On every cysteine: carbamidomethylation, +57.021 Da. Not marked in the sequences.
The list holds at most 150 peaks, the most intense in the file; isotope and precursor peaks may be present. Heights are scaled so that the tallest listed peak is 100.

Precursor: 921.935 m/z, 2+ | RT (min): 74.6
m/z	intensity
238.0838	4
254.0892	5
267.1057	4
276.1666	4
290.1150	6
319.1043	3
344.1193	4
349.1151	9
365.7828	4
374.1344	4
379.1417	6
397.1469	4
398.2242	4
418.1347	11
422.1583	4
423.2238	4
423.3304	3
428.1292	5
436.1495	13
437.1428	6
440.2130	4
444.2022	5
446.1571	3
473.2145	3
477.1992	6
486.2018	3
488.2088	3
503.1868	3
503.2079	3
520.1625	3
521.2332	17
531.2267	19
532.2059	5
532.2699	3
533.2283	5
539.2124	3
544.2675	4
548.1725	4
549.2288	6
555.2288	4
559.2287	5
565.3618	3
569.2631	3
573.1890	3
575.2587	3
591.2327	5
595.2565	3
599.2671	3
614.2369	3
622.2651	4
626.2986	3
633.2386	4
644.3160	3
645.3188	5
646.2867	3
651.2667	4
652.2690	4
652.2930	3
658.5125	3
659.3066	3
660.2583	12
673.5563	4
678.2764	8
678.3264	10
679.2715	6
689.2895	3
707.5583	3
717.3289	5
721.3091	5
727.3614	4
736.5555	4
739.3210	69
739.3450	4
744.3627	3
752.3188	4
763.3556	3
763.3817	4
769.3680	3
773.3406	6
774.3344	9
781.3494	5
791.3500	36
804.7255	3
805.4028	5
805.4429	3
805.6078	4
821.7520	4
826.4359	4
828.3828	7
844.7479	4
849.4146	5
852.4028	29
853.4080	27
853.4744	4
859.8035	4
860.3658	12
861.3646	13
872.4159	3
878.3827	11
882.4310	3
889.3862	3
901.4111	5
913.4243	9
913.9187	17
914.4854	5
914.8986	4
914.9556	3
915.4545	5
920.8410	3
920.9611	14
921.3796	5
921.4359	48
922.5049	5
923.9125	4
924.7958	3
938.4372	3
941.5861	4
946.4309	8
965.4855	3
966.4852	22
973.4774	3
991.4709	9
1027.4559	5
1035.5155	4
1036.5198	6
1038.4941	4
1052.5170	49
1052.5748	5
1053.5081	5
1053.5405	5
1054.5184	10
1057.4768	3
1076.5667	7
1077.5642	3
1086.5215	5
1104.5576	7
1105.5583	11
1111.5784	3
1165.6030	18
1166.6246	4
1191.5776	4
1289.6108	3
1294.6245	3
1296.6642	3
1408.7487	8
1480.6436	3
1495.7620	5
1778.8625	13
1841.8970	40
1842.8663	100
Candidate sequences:
* M[+15.9949]SNSLEISLISDNEFK [0.99]
PTMs: oxidation on M1
Calculated monoisotopic mass: 1841.8717 Da
Share of listed intensity explained: 49%
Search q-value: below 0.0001
Protein match: Glycerophosphocholine phosphodiesterase GPCPD1 (GPCPD1, E1BGB9)
Protein's organism: Bos taurus
Fragment ions: 276.17 -> y2-H2O | 349.12 -> b3 | 418.13 -> b4-H2O | 423.22 -> y3 | 436.15 -> b4 | 444.20 -> int NSLE | 521.23 -> a5 | 531.23 -> b5-H2O | 532.21 -> b5-NH3 | 549.23 -> b5 | 652.29 -> y5 | 660.26 -> b6-H2O | 678.28 -> b6 | 721.31 -> y6-H2O | 727.36 -> b7-CH4SO | 739.32 -> y6 | 763.36 -> a7 | 773.34 -> b7-H2O | 774.33 -> b7-NH3 | 791.35 -> b7 | 852.40 -> y7 | 853.41 -> y7+i | 860.37 -> b8-H2O | 861.36 -> b8-NH3 | 878.38 -> b8 | 913.42 -> precursor-NH3^2 | 913.92 -> precursor-NH3^2+i | 965.49 -> y8 | 973.48 -> b9-H2O | 991.47 -> b9 | 1052.52 -> y9 | 1086.52 -> b10-H2O | 1104.56 -> b10 | 1165.60 -> y10 | 1191.58 -> b11 | 1294.62 -> y11 | 1842.87 -> precursor

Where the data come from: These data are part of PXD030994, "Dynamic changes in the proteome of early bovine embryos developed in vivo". The sample was prepared from Bos taurus. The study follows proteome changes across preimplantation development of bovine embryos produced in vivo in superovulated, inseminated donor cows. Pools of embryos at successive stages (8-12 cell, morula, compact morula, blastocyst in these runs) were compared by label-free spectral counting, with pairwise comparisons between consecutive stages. The enzyme used for digestion was trypsin. Measurements were performed with timsTOF Pro as the instrument.